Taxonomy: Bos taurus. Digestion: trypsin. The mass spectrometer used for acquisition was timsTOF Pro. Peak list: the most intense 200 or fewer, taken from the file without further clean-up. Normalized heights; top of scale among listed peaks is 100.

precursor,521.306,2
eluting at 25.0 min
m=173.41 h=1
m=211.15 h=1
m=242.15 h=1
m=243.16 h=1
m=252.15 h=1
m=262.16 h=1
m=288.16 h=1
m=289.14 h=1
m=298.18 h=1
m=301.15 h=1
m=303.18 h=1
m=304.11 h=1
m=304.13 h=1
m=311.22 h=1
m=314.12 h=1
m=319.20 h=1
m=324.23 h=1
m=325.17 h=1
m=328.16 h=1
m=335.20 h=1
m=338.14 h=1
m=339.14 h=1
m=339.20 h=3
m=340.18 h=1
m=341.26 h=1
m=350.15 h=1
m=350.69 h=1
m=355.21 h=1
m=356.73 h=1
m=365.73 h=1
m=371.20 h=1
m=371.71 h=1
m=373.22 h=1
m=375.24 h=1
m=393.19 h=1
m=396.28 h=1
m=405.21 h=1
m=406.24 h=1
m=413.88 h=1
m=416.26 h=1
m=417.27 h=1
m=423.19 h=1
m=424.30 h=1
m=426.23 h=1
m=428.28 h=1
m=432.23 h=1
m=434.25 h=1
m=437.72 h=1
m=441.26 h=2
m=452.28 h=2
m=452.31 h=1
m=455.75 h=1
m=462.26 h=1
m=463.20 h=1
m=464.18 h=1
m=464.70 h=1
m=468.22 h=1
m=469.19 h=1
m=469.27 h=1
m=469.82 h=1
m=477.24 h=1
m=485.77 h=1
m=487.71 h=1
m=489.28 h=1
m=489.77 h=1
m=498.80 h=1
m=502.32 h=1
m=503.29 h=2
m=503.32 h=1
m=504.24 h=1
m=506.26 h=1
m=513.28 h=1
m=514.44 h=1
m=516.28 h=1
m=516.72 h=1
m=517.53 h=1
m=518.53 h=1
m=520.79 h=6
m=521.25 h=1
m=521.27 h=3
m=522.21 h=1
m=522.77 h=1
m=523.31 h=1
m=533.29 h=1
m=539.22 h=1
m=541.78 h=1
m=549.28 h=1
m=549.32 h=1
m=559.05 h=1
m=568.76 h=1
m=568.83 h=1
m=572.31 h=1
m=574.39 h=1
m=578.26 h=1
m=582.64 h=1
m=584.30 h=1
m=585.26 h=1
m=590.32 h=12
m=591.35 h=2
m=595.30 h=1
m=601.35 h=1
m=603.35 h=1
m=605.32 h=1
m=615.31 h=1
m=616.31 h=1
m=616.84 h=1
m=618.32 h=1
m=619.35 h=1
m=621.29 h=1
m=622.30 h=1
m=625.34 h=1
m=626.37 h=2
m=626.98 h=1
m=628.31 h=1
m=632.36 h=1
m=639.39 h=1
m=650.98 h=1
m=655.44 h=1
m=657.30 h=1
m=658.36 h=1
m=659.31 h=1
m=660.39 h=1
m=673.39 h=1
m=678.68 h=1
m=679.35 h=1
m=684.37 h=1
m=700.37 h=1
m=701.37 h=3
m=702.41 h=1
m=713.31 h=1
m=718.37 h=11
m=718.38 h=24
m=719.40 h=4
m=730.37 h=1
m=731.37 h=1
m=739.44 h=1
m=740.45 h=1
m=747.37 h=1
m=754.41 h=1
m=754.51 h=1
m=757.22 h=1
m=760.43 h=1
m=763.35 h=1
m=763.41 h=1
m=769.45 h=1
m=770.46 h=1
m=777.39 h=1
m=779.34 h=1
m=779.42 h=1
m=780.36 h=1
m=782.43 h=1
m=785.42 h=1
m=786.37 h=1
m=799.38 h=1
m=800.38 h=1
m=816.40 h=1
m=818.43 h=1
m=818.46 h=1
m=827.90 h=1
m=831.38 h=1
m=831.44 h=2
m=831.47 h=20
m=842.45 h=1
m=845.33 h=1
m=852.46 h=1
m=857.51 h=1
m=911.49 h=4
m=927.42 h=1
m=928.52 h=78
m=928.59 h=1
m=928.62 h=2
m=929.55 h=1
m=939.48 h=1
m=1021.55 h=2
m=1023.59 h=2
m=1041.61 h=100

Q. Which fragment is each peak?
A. y2 = 303.18; y3 = 416.26; y4 = 503.29; y4^2 = 252.15; y5 = 590.32; y6 = 718.38; y7 = 831.47; y8 = 928.52; b2 = 211.15; b3 = 324.23; b4 = 452.28; y5-18 = 572.31; y6-18 = 700.37; y6-18^2 = 350.69; y8-17 = 911.49; y8-18^2 = 455.75; parent = 1041.61; IQ internal = 242.15; SSL internal = 288.16; PIQ internal = 339.20

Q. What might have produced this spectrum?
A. IPIQSSLQR
Posterior probability: 0.99

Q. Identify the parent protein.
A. Complement C3 (LOC528040, E1B805), residues 286 to 294.

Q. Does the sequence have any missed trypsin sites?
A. Zero.

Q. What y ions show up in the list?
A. y2, y3, y4, y5, y6, y7 and y8.